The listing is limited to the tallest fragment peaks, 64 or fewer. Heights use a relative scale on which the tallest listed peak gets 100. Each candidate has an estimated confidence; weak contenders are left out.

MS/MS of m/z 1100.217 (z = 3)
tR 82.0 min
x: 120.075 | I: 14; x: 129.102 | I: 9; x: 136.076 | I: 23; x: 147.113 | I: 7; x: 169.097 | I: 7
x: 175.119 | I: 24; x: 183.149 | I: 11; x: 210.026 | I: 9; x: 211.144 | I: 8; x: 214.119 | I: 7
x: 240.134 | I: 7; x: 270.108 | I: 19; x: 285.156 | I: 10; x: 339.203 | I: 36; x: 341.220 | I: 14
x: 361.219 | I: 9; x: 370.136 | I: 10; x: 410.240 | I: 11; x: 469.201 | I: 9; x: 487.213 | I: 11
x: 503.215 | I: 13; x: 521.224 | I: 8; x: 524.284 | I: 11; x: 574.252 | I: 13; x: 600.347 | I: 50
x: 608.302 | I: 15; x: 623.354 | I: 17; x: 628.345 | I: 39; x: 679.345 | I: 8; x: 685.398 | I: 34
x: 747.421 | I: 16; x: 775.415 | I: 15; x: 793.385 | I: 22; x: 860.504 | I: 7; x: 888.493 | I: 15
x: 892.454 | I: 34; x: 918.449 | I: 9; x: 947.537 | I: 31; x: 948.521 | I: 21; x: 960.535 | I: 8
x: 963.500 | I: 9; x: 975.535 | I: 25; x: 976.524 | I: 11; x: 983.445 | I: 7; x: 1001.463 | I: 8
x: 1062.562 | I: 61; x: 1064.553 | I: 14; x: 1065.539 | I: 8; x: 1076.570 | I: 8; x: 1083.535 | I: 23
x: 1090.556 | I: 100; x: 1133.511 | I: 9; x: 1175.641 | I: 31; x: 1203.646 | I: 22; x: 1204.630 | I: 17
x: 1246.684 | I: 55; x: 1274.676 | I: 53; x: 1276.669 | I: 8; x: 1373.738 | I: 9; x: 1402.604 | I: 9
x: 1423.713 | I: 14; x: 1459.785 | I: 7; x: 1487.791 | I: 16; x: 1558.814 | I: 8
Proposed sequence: SADGGVSATTTANPGDPLQANVAIDS(fo)LFPAASVR
Conf.: very weak, 30%
Other candidates: none close
Peak labels:
y1+: 175.119
y3+: 361.219
y6+: 600.347
y7+: 747.421
y8+: 860.504
y9+: 975.535
y10+: 1090.556
y11+: 1203.646
y12+: 1274.676
y13+: 1373.738
y14+: 1487.791
y15+: 1558.814
b6+: 487.213
b7+: 574.252
b13+: 1133.511
b16+: 1402.604
b5-H2O+: 370.136
b6-H2O+: 469.201
b12-H2O+: 1001.463
int(GGV): 214.119
int(PAA): 240.134
int(PGD): 270.108
int(ANV): 285.156
int(PLQ): 339.203
int(PLQA): 410.240
int(PLQAN): 524.284
int(PGDPLQ): 608.302
int(PLQANV): 623.354

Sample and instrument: The origin of the sample is Candidatus Methylomirabilis lanthanidiphila. SDS-boiled, ultracentrifuged S-layer enrichment; urea denaturation, DTT/iodoacetamide, trypsin or chymotrypsin digestion, Oasis HLB desalting; nanoLC C18 gradient, Q Exactive Plus, Top10 DDA. Protein digestion was performed with trypsin.